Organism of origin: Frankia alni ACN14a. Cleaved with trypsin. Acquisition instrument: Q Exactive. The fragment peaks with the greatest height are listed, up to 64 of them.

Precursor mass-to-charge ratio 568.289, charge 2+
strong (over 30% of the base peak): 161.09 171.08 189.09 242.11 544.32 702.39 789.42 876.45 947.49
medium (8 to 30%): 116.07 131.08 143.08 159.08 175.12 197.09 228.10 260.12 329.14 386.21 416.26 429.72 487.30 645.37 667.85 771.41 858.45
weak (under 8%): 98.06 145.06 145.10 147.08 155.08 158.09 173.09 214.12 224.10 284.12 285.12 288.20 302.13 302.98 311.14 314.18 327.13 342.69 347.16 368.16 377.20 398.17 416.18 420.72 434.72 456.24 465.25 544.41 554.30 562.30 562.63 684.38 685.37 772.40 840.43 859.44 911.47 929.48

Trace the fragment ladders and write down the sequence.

Precursor m/z 568.289, charge 2+, neutral mass 1134.563 Da.

y series, reading in from the C-terminus, initial value water plus a proton (19.018):
y1 175.12: +156.10 = R
y2 288.20: +113.08 = L/I
y3 416.26: +128.06 = Q
y4 487.30: +71.04 = A
y5 544.32: +57.02 = G
y6 645.37: +101.05 = T
y7 702.39: +57.02 = G
y8 789.42: +87.03 = S
y9 876.45: +87.03 = S
y10 947.49: +71.04 = A
The whole peptide (MH+) lies 188.08 above the last y ion, matching a gap that fits G + M, or S + T (order open)

The b series goes from the N-terminus, and its starting value is a proton (1.007):
b2 189.09: +188.08 = a gap that fits S + T (order open)
b3 260.12: +71.03 = A
b4 347.16: +87.04 = S

These singly charged ions give only part of the sequence: {188.08}ASSGTGAQLR. Read L as L or I.

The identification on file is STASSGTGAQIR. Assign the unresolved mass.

188.08 = ST (calculated 188.080)
The peptide's calculated mass is 1134.563 Da.

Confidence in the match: almost certain
Assigned peaks: AS-CO internal (131.08); SG internal (145.06); TA-CO internal (145.10); TA-H2O internal (155.08); y1-NH3 (158.09); AS internal (159.08); a2 (161.09); b2-H2O (171.08); TA internal (173.09); y1 (175.12); b2 (189.09); b3-H2O (242.11); b3 (260.12); y2 (288.20); y6-H2O 2+ (314.18); b4-H2O (329.14); y7-H2O 2+ (342.69); b4 (347.16); y8-H2O 2+ (386.21); b5-H2O (416.18); y3 (416.26); y9-H2O 2+ (429.72); y10-H2O 2+ (465.25); y4 (487.30); y5 (544.32); y6 (645.37); y7-H2O (684.38); y7 (702.39); y8-H2O (771.41); y8 (789.42); y9-H2O (858.45); y9 (876.45); y10-H2O (929.48); y10 (947.49)